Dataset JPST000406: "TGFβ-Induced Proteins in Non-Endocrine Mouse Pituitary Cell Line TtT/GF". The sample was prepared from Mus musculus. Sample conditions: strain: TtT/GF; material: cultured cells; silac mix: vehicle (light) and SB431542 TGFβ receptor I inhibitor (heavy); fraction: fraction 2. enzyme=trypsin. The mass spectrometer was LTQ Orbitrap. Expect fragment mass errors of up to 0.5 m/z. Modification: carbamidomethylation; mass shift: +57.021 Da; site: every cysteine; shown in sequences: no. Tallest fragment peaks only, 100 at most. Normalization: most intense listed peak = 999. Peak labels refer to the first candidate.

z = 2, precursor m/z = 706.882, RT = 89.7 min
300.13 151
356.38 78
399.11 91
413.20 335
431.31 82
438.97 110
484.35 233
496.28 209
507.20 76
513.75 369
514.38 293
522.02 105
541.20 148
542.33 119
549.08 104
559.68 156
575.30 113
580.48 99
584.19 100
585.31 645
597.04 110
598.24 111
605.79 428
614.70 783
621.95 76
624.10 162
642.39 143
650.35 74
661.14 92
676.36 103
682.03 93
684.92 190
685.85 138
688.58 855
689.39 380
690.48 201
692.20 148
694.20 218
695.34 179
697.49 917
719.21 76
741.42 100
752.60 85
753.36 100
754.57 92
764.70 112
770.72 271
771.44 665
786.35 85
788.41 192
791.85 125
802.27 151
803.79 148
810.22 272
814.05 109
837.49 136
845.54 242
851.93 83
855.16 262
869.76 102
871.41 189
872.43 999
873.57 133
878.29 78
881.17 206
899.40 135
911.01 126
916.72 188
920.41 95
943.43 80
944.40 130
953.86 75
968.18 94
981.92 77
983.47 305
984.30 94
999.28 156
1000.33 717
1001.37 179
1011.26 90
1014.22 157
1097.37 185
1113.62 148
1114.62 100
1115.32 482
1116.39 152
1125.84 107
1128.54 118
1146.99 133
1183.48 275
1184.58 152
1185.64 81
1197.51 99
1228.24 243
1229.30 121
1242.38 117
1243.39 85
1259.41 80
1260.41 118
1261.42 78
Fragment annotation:
m/z 300.13: y2 +FK(+6.02)
m/z 399.11: y3 +V
m/z 514.38: y4 +D
m/z 585.31: y5 +A
m/z 771.44: y6 +W
m/z 872.43: y7 +T
m/z 943.43: y8 +A
m/z 1000.33: y9 +G
m/z 1115.32: y10 +D
m/z 614.70: y11^2 +L
m/z 650.35: y12^2 +A
m/z 413.20: b4
m/z 541.20: b6 +GA
m/z 642.39: b7 +T
m/z 899.40: b9 +WA
m/z 1113.62: b11 +DV
m/z 496.28: y4-18
m/z 697.49: p-18^2
m/z 873.57: y7 isotope
m/z 1001.37: y9 isotope
m/z 1114.62: b11 isotope
m/z 1116.39: y10 isotope
Putative IDs:
1) LALDGATWADVFK(+6.02), probability 99%
PTMs: a heavy SILAC label on K13
Elemental formula: C60[13C]6H99N15O19
Monoisotopic mass: 1411.7443 Da
Intensity explained: 39%
Cleavages seen: 11 of 12
From protein: Putative phospholipase B-like 2 (Plbd2, Q3TCN2)
Organism: Mus musculus
Measured neutral mass: 1411.749 Da